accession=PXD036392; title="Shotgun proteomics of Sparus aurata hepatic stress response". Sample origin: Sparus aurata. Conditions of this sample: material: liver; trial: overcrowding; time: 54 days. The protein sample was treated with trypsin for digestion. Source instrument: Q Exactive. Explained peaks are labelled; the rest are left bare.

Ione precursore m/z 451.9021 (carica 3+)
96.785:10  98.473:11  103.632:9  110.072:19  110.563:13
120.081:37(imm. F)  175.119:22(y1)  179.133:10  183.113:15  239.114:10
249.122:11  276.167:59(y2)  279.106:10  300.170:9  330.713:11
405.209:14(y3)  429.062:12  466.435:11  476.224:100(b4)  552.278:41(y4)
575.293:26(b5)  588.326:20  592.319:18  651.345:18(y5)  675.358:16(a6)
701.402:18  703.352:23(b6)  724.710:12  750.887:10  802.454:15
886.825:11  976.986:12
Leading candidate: RGFDVQVFETR [99%]
Chemical formula: C60H92N18O18 | Precursor error: +0.6 ppm | Share of listed intensity explained: 56% | Backbone bonds with an ion: 7 of 10 | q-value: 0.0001 | Stretches of unproven order: R1-D4